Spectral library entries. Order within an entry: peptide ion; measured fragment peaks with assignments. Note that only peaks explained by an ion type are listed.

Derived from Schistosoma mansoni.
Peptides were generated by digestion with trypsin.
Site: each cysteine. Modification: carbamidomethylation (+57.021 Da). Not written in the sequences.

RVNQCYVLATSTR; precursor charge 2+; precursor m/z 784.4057
112.087 1 immonium R-NH3
136.076 5 immonium Y
158.092 2 y1-NH3
175.119 8 y1
346.178 2 y3-NH3
648.363 1 y6
658.310 1 b5
775.393 1 precursor-H2O^2
821.372 2 b6
892.446 2 a7
903.414 1 b7-NH3
910.493 1 y8
920.436 4 b7
1016.494 1 b8-NH3
1033.518 3 b8
1070.532 1 y9
1104.559 2 b9
1312.618 3 y11
1411.694 1 y12
1567.794 100 precursor
Reliability: 99%

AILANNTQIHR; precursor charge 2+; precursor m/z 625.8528
87.055 15 immonium N
110.071 58 immonium H
112.087 14 immonium R-NH3
157.133 92 a2
175.119 100 y1
185.128 73 b2
298.212 18 b3
299.170 4 internal LAN
312.179 20 y2
384.708 4 y6^2
425.261 8 y3
477.246 5 y8^2
553.324 9 y4
654.370 12 y5
751.378 5 y6-NH3
882.452 47 y7
936.464 14 y8-NH3
953.491 57 y8
1066.571 32 y9
Reliability: 99%

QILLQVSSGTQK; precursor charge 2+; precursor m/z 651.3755
101.071 31 a1
129.102 40 y1-H2O
130.086 22 y1-NH3
147.113 24 y1
199.180 8 internal IL-CO
200.140 4 internal QV-CO
214.155 91 a2
224.139 24 b2-H2O
225.124 4 b2-NH3
227.176 13 internal IL
228.135 5 internal QV
230.113 3 internal TQ
242.150 54 b2
257.161 9 y2-H2O
258.145 9 y2-NH3
275.171 5 y2
337.224 20 b3-H2O
338.207 22 b3-NH3
355.234 38 b3
376.220 8 y3
415.232 7 y4-H2O
433.241 8 y4
450.308 7 b4-H2O
451.292 7 b4-NH3
468.317 4 b4
502.262 7 y5-H2O
520.274 31 y5
578.370 7 b5-H2O
589.295 17 y6-H2O
607.305 99 y6
677.436 6 b6-H2O
706.374 66 y7
816.422 16 y8-H2O
817.405 49 y8-NH3
834.429 59 y8
929.504 5 y9-H2O
947.519 100 y9
1042.595 8 y10-H2O
1060.603 85 y10
Reliability: 99%